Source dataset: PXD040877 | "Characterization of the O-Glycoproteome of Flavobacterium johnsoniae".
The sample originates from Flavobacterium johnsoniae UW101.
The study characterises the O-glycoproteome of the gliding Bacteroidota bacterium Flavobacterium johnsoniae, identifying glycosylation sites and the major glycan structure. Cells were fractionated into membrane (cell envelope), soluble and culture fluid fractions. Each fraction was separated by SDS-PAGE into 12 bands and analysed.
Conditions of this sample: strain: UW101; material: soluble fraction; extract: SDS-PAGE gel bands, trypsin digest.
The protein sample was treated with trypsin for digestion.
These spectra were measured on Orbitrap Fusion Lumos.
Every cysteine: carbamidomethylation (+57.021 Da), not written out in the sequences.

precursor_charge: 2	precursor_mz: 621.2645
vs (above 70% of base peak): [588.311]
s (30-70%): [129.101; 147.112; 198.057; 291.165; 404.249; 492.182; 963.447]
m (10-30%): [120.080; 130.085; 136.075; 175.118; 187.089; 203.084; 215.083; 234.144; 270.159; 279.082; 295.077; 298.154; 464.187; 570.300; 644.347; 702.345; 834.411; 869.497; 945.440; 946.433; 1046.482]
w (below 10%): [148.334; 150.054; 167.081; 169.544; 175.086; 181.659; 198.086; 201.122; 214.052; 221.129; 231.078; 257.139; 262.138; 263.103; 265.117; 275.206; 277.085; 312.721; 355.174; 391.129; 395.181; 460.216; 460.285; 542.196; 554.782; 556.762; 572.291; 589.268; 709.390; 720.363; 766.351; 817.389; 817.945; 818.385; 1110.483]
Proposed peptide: MM[+15.9949]ENNW[+15.9949]LGSK
How sure: 0.80
Next best: M[+15.9949]MENNW[+15.9949]LGSK, probability 0.15
Too few site-determining ions to place the modification firmly.
Neutral mass: 1240.514 Da
Annotated peaks under the best match:
y1: 147.112
y2: 234.144
y3: 291.165
y4: 404.249
y6: 720.363
y7: 834.411
y8: 963.447
y9: 1110.483
b2: 279.082
y1-H2O: 129.101
y1-NH3: 130.085
y5-H2O: 588.311
y8-H2O: 945.440
y9-CH4SO: 1046.482
b2-CH4SO: 215.083
prec-CH4SO 2+: 589.268
internal-M[+15.9949]E: 277.085
internal-M[+15.9949]EN: 391.129
internal-W[+15.9949]LGS: 460.216